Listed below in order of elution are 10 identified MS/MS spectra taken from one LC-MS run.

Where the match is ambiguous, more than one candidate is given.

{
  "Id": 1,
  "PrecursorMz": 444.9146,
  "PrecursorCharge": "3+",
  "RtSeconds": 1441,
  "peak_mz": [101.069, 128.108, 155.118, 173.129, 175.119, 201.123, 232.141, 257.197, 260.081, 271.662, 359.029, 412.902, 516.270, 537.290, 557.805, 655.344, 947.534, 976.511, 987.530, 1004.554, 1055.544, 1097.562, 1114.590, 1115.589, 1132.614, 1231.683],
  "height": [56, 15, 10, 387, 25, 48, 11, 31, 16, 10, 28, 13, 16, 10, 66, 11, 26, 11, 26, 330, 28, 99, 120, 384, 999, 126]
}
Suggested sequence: TVQGFKRFHGR (confidence 0.99)
Precursor mass error: +0.7 ppm
Marked peaks: y9 = 1132.61; a2 = 173.13; y9-NH3 = 1115.59; y8 = 1004.55; y10 = 1231.68; b2 = 201.12; y8-NH3 = 987.53; y7 = 947.53; y1 = 175.12; y4 = 516.27; y2 = 232.14; y5-NH3 = 655.34

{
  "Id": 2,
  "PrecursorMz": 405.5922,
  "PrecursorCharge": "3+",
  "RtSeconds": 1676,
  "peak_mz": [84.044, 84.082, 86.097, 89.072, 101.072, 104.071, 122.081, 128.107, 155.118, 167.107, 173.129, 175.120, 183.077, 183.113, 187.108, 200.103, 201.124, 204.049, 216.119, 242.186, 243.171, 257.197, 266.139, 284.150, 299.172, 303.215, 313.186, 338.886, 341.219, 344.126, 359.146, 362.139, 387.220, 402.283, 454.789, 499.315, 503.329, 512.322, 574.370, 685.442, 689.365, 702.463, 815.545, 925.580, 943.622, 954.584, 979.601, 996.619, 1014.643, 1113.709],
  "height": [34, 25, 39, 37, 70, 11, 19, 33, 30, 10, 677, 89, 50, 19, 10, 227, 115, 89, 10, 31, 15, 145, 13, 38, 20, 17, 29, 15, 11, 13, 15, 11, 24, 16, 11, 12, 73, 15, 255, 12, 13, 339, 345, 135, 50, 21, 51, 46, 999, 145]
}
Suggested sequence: TVAQIKATVKR (confidence 0.99)
Precursor mass error: +3.4 ppm
Marked peaks: y9 = 1014.64; a2 = 173.13; y7 = 815.55; y6 = 702.46; y5 = 574.37; internal AQ = 200.10; y10 = 1113.71; b2 = 201.12; y1 = 175.12; y4 = 503.33; immonium Q = 101.07; immonium L/I = 86.10; immonium Q-NH3 = 84.04; internal IK = 242.19; internal AQI = 313.19; immonium K-NH3 = 84.08; internal VAQ = 299.17; b2-H2O = 183.11; y2 = 303.22; y3 = 402.28; y9^3 = 338.89; y9-NH3^2 = 499.32; y6-NH3 = 685.44

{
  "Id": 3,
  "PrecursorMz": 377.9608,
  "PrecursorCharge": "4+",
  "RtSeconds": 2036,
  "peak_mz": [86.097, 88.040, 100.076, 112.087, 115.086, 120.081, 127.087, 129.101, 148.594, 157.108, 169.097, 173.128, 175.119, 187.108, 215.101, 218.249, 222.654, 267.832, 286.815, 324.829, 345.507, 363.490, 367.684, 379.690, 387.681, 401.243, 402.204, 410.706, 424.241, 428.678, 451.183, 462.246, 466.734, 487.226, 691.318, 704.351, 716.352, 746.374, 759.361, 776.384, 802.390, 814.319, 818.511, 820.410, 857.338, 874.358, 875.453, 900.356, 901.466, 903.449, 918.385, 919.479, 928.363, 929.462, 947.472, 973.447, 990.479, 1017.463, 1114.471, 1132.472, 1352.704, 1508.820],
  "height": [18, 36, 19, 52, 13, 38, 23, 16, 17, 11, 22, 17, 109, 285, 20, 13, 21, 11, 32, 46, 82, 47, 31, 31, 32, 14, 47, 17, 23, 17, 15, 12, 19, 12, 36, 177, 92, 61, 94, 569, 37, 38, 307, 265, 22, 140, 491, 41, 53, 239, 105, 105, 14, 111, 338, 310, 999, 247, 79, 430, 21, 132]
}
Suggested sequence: RTFGNDARFIRR (confidence 0.90)
Precursor mass error: +1.4 ppm
Marked peaks: y6 = 818.51; prec = 1508.82; y1 = 175.12; immonium R-NH3 = 112.09; immonium F = 120.08; b6 = 691.32; immonium D = 88.04; y3^2 = 222.65; y11 = 1352.70; immonium L/I = 86.10; y6-NH3^2 = 401.24; b4 = 462.25; y1-H2O = 157.11

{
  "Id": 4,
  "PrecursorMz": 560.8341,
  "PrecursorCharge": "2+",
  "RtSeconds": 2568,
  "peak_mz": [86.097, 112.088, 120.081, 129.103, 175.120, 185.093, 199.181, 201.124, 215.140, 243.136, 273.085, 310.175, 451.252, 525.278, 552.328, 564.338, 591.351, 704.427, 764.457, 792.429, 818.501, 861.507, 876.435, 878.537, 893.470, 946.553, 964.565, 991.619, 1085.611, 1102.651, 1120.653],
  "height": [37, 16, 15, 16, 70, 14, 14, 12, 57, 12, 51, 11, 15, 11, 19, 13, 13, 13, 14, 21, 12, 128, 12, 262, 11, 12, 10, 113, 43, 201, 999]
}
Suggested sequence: ELPSLIHRR (confidence 0.90)
Precursor mass error: +2.1 ppm
Marked peaks: y7 = 878.54; y7-NH3 = 861.51; y8 = 991.62; y1 = 175.12; a2 = 215.14; immonium L/I = 86.10; prec-NH3^2 = 552.33; immonium R-NH3 = 112.09; y3-NH3 = 451.25; y6-NH3 = 764.46; y4-NH3 = 564.34; internal PSLIHR = 704.43; b2 = 243.14; b8 = 946.55

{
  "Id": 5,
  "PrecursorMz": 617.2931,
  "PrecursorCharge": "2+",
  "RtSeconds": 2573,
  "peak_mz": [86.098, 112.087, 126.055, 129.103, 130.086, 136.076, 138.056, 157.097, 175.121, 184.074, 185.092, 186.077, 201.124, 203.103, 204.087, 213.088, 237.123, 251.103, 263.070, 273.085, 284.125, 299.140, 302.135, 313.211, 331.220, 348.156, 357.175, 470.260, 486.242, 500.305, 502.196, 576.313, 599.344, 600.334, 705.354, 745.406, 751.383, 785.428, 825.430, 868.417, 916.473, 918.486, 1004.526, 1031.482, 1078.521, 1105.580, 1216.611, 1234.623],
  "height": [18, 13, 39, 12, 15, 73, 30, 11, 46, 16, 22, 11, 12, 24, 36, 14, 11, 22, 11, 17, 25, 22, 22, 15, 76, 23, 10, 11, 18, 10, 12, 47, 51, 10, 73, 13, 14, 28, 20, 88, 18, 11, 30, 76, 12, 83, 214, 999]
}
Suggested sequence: TTYYESISNR (confidence 0.99)
Precursor mass error: +3.5 ppm
Marked peaks: y7 = 868.42; y8 = 1031.48; immonium Y = 136.08; y6 = 705.35; y5 = 576.31; y1 = 175.12; b2 = 203.10; b3-H2O = 348.16; b2-H2O = 185.09; immonium L/I = 86.10; immonium R-NH3 = 112.09

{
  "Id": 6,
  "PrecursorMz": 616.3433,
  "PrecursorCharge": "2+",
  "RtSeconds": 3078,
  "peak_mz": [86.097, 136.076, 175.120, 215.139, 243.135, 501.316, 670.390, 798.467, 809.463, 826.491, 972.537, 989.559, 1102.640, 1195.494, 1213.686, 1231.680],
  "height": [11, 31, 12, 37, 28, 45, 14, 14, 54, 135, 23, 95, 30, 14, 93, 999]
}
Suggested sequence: EIYPVEIRGR (confidence 0.99)
Precursor mass error: -0.0 ppm
Marked peaks: prec = 1231.68; y7 = 826.49; y8 = 989.56; y7-NH3 = 809.46; a2 = 215.14; immonium Y = 136.08; y9 = 1102.64; b2 = 243.14; y8-NH3 = 972.54; y1 = 175.12; immonium L/I = 86.10

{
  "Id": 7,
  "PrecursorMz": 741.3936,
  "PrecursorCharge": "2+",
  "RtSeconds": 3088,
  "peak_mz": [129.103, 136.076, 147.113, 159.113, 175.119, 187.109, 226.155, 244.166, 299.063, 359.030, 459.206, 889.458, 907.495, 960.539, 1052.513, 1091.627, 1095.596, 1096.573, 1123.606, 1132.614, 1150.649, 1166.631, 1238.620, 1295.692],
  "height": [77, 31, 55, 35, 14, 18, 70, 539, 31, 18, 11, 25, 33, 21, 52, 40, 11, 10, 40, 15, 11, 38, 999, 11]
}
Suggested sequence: SVYGLGRQVYDPK (confidence 0.99)
Precursor mass error: +3.5 ppm
Marked peaks: b11 = 1238.62; y2 = 244.17; y1-H2O = 129.10; y2-H2O = 226.16; y1 = 147.11; b10 = 1123.61; a2 = 159.11; immonium Y = 136.08; b9 = 960.54; b2 = 187.11; y10 = 1132.61; a10 = 1095.60; y11 = 1295.69

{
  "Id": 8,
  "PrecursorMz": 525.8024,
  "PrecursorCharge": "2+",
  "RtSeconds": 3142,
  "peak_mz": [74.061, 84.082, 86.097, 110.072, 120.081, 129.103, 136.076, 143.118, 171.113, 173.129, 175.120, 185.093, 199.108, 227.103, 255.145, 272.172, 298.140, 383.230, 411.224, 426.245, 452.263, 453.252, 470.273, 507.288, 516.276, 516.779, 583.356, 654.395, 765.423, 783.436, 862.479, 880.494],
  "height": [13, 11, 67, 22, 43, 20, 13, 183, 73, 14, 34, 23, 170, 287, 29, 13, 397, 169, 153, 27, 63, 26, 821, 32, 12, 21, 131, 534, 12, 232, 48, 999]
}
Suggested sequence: AVPEAIPTPR (confidence 0.99)
Precursor mass error: +3.1 ppm
Marked peaks: y8 = 880.49; y4 = 470.27; y6 = 654.40; internal PEA = 298.14; internal PE = 227.10; y7 = 783.44; a2 = 143.12; internal PT = 199.11; internal AIPT = 383.23; internal PEAI = 411.22; y5 = 583.36; b2 = 171.11; immonium L/I = 86.10; y4-H2O = 452.26; y8-H2O = 862.48; y1 = 175.12; y2-NH3 = 255.15; y2 = 272.17; immonium T = 74.06; y7-H2O = 765.42

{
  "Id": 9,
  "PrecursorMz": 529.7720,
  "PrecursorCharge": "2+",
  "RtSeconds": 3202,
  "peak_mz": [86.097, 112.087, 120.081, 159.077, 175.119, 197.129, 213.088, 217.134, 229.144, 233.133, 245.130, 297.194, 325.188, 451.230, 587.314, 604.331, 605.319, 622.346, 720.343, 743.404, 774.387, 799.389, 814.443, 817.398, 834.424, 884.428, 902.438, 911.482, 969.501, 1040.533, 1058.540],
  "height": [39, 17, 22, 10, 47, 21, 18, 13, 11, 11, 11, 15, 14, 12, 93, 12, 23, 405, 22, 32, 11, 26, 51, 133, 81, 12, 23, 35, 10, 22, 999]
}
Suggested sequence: (pyro)-QLPDGSFRR (confidence 0.90)
Precursor mass error: -1.0 ppm
Marked peaks: prec = 1058.54; y5 = 622.35; y7-NH3 = 817.40; y7 = 834.42; y1 = 175.12; immonium L/I = 86.10; y5-NH3 = 605.32; immonium F = 120.08; y6-NH3 = 720.34; a2 = 197.13; immonium R-NH3 = 112.09; b8 = 884.43; y5-H2O = 604.33

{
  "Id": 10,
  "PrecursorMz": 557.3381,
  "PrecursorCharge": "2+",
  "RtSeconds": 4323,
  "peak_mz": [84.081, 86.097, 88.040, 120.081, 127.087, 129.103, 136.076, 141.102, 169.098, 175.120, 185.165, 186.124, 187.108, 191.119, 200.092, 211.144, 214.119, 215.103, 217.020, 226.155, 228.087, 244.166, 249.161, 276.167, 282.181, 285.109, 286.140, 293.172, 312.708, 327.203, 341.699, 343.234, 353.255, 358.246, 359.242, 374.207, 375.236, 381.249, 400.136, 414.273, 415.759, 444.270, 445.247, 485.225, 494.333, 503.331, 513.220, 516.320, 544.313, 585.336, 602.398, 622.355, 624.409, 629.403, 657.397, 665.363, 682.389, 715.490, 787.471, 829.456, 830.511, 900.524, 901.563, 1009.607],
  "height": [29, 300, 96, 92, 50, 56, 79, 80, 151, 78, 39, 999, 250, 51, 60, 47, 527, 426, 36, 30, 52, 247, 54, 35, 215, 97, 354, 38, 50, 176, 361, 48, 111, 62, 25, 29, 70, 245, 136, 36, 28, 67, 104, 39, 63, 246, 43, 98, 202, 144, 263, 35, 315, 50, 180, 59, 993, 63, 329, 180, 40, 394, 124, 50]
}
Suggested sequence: NVIYPLAVPK (confidence 0.99)
Precursor mass error: +2.0 ppm
Marked peaks: a2 = 186.12; b6-H2O = 682.39; b2 = 214.12; y7 = 787.47; y6 = 624.41; immonium L/I = 86.10; y2 = 244.17; internal PLAV = 381.25; internal PLA = 282.18; b3 = 327.20; internal YPLA = 445.25; immonium Y = 136.08; y1-H2O = 129.10; y6^2 = 312.71; y3 = 343.23; internal PL = 211.14; y4 = 414.27; y2-H2O = 226.16; internal IYP = 374.21; immonium K-NH3 = 84.08

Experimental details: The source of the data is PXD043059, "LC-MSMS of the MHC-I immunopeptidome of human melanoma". In terms of species, the sample is from Homo sapiens. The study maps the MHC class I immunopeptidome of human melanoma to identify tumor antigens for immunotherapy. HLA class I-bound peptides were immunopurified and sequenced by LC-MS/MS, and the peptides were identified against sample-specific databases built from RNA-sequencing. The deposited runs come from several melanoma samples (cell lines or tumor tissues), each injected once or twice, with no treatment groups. Experimental condition: extract: MHC class I immunoprecipitated peptides. Peptides analyzed as is, no protease digest. Which instrument? orbitrap.